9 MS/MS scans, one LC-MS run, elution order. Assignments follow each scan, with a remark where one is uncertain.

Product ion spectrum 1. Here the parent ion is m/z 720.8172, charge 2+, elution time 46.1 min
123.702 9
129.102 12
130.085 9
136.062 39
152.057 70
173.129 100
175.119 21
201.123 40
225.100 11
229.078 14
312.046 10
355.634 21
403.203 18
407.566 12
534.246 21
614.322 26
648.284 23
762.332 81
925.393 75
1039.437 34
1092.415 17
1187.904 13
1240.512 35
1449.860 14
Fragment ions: 175.119 = y1 +R, 403.203 = y3 +NN, 534.246 = y4 +M, 648.284 = y5 +N, 762.332 = y6 +N, 925.393 = y7 +Y, 1039.437 = y8 +N, 1240.512 = y10 +SN, 201.123 = b2 +SL, 173.129 = a2
Best match: SLSNNYNNMNNR
P(correct): 99%

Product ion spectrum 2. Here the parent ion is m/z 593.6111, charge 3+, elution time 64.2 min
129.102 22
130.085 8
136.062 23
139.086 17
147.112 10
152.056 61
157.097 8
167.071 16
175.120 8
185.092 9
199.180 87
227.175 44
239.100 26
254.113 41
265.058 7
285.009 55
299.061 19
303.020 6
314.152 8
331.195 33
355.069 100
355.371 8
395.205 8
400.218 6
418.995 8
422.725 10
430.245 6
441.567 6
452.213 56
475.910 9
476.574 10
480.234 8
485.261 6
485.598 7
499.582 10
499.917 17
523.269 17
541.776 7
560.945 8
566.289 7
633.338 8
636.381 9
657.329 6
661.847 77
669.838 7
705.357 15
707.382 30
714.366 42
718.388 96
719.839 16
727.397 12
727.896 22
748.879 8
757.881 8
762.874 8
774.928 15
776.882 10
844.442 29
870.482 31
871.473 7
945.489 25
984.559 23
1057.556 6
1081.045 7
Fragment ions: 175.120 = y1 +R, 395.205 = y3 +GY, 523.269 = y4 +Q, 707.382 = y6 +LA, 844.442 = y7 +H, 422.725 = y7²⁺, 945.489 = y8 +T, 541.776 = y9²⁺ +H, 714.366 = y12²⁺ +PFT, 476.574 = y12³⁺, 185.092 = b2 +SP, 657.329 = y11-NH3²⁺, 705.357 = y12-H2O²⁺, 748.879 = y13-H3PO4²⁺, 254.113 = b3-H3PO4, 157.097 = a2, 560.945 = parent-H3PO4³⁺
Best match: SPS(+79.97)PFTHTHLAQGYR
P(correct): 50%
Also possible: S(+79.97)PSPFTHTHLAQGYR (40%)
The fragments leave the site open.

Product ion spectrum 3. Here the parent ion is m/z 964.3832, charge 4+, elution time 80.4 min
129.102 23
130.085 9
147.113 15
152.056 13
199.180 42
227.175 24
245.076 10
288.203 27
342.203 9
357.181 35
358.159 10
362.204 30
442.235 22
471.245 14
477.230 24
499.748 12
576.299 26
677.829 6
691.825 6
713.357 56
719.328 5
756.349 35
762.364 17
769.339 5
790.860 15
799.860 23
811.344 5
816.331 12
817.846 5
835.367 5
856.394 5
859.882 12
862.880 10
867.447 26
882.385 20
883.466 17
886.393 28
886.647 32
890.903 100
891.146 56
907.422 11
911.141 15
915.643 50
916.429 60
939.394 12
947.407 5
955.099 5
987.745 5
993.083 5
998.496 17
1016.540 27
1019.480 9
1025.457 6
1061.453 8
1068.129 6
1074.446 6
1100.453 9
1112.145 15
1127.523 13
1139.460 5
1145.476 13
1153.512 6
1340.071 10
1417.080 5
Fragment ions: 147.113 = y1 +K, 362.204 = y3 +SQ, 477.230 = y4 +D, 576.299 = y5 +V, 713.357 = y6 +H, 357.181 = y6²⁺, 883.466 = y8 +GI, 442.235 = y8²⁺, 998.496 = y9 +D, 499.748 = y9²⁺, 1127.523 = y10 +E, 227.175 = b2 +IL, 342.203 = b3 +D, 471.245 = b4 +E, 691.825 = b12²⁺, 756.349 = b13²⁺ +E, 799.860 = b14²⁺ +S, 129.102 = y1-H2O, 130.085 = y1-NH3, 790.860 = b14-H2O²⁺, 199.180 = a2, 245.076 = internal DE, 358.159 = internal LDE
Best match: ILDELDKDDSTHESLS(+79.97)QES(+79.97)ES(+79.97)EEDGIHVDSQK
P(correct): 50%
Also possible: ILDELDKDDSTHES(+79.97)LSQES(+79.97)ES(+79.97)EEDGIHVDSQK (15%); ILDELDKDDSTHES(+79.97)LS(+79.97)QES(+79.97)ESEEDGIHVDSQK (10%); ILDELDKDDSTHES(+79.97)LS(+79.97)QESES(+79.97)EEDGIHVDSQK (10%)
The fragments leave the site open.

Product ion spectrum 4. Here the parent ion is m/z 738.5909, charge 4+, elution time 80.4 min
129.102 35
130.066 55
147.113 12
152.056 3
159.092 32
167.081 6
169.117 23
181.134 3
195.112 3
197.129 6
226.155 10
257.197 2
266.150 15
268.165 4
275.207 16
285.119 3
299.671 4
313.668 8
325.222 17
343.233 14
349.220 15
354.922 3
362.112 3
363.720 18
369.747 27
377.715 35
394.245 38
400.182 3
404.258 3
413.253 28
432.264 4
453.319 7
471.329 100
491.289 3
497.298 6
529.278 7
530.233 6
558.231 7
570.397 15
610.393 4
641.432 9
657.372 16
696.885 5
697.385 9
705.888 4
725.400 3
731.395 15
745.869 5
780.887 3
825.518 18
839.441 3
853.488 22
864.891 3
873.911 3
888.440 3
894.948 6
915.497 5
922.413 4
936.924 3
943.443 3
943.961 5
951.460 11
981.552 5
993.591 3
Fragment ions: 147.113 = y1 +K, 275.207 = y2 +K, 471.329 = y4 +PV, 570.397 = y5 +V, 641.432 = y6 +A, 369.747 = y7²⁺ +P, 745.869 = y13²⁺, 936.924 = y16²⁺ +SQS(+79.97), 226.155 = b2 +KP, 394.245 = b4 +PA, 951.460 = b9, 129.102 = y1-H2O, 257.197 = y2-H2O, 453.319 = y4-H2O, 404.258 = y8-H3PO4²⁺, 993.591 = y9-H3PO4, 497.298 = y9-H3PO4²⁺, 696.885 = y13-H3PO4²⁺, 657.372 = b7-H3PO4, 377.715 = b8-H3PO4²⁺, 853.488 = b9-H3PO4, 981.552 = b10-H3PO4, 195.112 = internal PP, 197.129 = internal PV, 266.150 = internal PPA, 268.165 = internal PAV, 325.222 = internal PVK, 362.112 = internal PPS(+79.97), 400.182 = internal PSTN, 558.231 = internal PPS(+79.97)PV, 159.092 = imm. W
Best match: KPPAPPS(+79.97)PVQSQS(+79.97)PSTNWS(+79.97)PAVPVKK
P(correct): 65%
Also possible: KPPAPPS(+79.97)PVQS(+79.97)QSPSTNWS(+79.97)PAVPVKK (15%); KPPAPPS(+79.97)PVQSQS(+79.97)PS(+79.97)TNWSPAVPVKK (10%); KPPAPPS(+79.97)PVQSQS(+79.97)PST(+79.97)NWSPAVPVKK (5%)
The fragments leave the site open.

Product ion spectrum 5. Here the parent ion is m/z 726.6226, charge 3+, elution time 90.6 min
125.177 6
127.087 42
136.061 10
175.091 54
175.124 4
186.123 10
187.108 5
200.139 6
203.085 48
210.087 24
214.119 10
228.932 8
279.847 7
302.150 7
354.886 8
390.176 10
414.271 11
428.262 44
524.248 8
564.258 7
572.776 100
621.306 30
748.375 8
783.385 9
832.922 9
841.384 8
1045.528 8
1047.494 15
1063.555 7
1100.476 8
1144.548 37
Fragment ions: 428.262 = y4, 390.176 = y7²⁺ +PSS(+79.97), 203.085 = b2 +AM, 302.150 = b3 +V, 1063.555 = y11-H3PO4, 175.091 = a2
Best match: AMVS(+79.97)PFHS(+79.97)PPSTPSS(+79.97)PGVR
P(correct): 25%
Also possible: AMVS(+79.97)PFHS(+79.97)PPSTPS(+79.97)SPGVR (10%); AMVSPFHS(+79.97)PPST(+79.97)PSS(+79.97)PGVR (10%); AMVS(+79.97)PFHSPPST(+79.97)PSS(+79.97)PGVR (10%); anything else (45%)
The fragments leave the site open.

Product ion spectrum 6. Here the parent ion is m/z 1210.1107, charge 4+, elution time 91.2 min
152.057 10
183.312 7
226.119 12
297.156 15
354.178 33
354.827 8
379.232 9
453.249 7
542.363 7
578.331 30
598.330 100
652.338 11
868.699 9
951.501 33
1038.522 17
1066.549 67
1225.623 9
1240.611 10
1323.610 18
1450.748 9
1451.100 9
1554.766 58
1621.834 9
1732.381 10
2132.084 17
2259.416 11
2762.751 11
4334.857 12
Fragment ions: 578.331 = y5
Best match: ILLWT(+79.97)FVQS(+79.97)FKALPYVC(+57.02)LLIAMLFFIY(+79.97)AIIGM(+15.99)QVFGNIK
P(correct): 15%
Also possible: APVPQQAPS(+79.97)PQAAPQPQQVAQPLPAQPPALAQPQYQSPQQPPQTR (15%); ILLWT(+79.97)FVQS(+79.97)FKALPY(+79.97)VC(+57.02)LLIAMLFFIYAIIGM(+15.99)QVFGNIK (10%); ILLWTFVQS(+79.97)FKALPY(+79.97)VC(+57.02)LLIAMLFFIY(+79.97)AIIGM(+15.99)QVFGNIK (10%); anything else (50%)

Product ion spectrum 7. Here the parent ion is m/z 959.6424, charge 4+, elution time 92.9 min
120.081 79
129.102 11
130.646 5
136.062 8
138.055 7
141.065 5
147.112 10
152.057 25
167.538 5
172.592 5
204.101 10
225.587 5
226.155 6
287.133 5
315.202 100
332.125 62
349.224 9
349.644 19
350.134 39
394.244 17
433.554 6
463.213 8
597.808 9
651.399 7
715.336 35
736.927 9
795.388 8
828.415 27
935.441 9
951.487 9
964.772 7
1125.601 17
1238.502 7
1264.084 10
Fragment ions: 147.112 = y1 +K, 715.336 = y6, 828.415 = y7 +L, 1125.601 = y10 +PSI, 350.134 = b3 +DSF, 463.213 = b4 +I, 129.102 = y1-H2O, 597.808 = y11-H3PO4²⁺, 935.441 = y17-H3PO4²⁺, 332.125 = b3-H2O, 226.155 = internal KP, 120.081 = imm. F
Best match: DSFIENS(+79.97)SSNC(+57.02)TSGSSKPNSPS(+79.97)IS(+79.97)PSILSNTEHK
P(correct): 20%
Also possible: DSFIENSS(+79.97)SNC(+57.02)TSGSSKPNSPS(+79.97)IS(+79.97)PSILSNTEHK (20%); DSFIENS(+79.97)S(+79.97)SNC(+57.02)TSGSSKPNSPSIS(+79.97)PSILSNTEHK (5%); DSFIENS(+79.97)SSNC(+57.02)TSGSSKPNS(+79.97)PS(+79.97)ISPSILSNTEHK (5%); anything else (50%)
The fragments leave the site open.

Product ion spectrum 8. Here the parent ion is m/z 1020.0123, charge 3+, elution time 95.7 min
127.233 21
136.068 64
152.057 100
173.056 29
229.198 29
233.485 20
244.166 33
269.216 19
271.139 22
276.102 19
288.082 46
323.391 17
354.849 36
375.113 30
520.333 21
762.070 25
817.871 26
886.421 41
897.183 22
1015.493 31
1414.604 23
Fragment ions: 244.166 = y2 +PK, 886.421 = y7, 173.056 = b2 +DG, 288.082 = b3 +D, 375.113 = b4 +S
Best match: DGDSYDPY(+79.97)DFS(+79.97)DTEEEM(+15.99)PQVHT(+79.97)PK
P(correct): 15%
Also possible: DGDSYDPYDFS(+79.97)DT(+79.97)EEEM(+15.99)PQVHT(+79.97)PK (15%); DGDSYDPY(+79.97)DFSDT(+79.97)EEEM(+15.99)PQVHT(+79.97)PK (10%); DGDSY(+79.97)DPYDFS(+79.97)DTEEEM(+15.99)PQVHT(+79.97)PK (5%); anything else (55%)
The fragments leave the site open.

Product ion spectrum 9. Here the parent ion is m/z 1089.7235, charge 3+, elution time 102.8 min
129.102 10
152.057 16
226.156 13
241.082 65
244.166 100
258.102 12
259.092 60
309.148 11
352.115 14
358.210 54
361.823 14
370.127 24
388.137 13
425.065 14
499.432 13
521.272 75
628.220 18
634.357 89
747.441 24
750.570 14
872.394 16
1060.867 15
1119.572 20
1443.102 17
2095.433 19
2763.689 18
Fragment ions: 244.166 = y2 +PK, 358.210 = y3 +N, 521.272 = y4 +Y, 634.357 = y5 +I, 747.441 = y6 +I, 1119.572 = y9 +ENE, 259.092 = b2 +EE, 388.137 = b3 +E, 129.102 = y1-H2O, 226.156 = y2-H2O, 241.082 = b2-H2O, 370.127 = b3-H2O
Best match: EEEEEEQIS(+79.97)ES(+79.97)ES(+79.97)EDEENEIIYNPK
P(correct): 75%
Also possible: anything else (25%)

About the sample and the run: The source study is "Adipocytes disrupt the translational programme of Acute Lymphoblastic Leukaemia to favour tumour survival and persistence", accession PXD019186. The sample was prepared from Homo sapiens. The study asks how bone marrow adipocytes change the signalling of acute lymphoblastic leukaemia cells. Nalm-6 cells were co-cultured with 3T3-L1 adipocytes or pre-adipocytes for 24 or 72 h, then profiled by label-free phosphoproteomics. There were two biological replicates per condition, each injected twice. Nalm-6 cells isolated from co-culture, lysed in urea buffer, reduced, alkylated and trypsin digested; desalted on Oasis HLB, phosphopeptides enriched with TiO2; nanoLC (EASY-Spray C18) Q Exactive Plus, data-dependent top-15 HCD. The sample: strain: Nalm-6; material: leukaemia cells isolated from co-culture; health: acute lymphoblastic leukaemia; medium: RPMI 1640 with 10% FBS; extract: phosphopeptides (TiO2 enrichment). Protein cleavage by trypsin.